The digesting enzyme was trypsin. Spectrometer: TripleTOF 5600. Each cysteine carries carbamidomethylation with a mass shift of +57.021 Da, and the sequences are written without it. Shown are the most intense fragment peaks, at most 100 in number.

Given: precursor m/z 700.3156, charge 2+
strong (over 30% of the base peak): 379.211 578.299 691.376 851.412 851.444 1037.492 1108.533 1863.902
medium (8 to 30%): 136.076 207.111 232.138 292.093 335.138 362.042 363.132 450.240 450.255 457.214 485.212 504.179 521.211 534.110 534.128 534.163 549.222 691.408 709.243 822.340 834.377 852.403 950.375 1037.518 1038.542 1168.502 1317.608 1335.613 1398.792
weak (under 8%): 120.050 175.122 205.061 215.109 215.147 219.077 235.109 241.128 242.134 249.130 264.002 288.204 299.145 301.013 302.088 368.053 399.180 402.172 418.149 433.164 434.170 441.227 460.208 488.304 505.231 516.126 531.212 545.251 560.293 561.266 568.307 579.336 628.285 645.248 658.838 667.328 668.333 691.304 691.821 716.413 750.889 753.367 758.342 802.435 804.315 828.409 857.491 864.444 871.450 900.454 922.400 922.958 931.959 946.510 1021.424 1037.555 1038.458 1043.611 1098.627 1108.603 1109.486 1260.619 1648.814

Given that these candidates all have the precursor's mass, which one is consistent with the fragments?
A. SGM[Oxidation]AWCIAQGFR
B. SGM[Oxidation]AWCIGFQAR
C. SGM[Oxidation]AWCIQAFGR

Choice C, SGM[Oxidation]AWCIQAFGR.

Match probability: 99%
Annotation:
  175.12 y1
  205.06 internal GM[Oxidation]
  215.11 y2-17
  219.08 internal M[Oxidation]A
  232.14 y2
  292.09 b3
  335.14 a4
  363.13 b4
  379.21 y3
  402.17 internal CIQ
  418.15 internal AWC
  450.24 y4
  485.21 b5-64
  521.21 a5
  531.21 b5-18
  549.22 b5
  561.27 y5-17
  578.30 y5
  628.29 y10^2+
  645.25 b6-64
  691.30 parent-18^2+
  691.38 y6
  691.82 parent-17^2+
  709.24 b6
  804.32 b7-18
  822.34 b7
  834.38 y7-17
  851.41 y7
  852.40 y7 M+1
  950.38 b8
  1021.42 b9
  1037.49 y8
  1108.53 y9
  1168.50 b10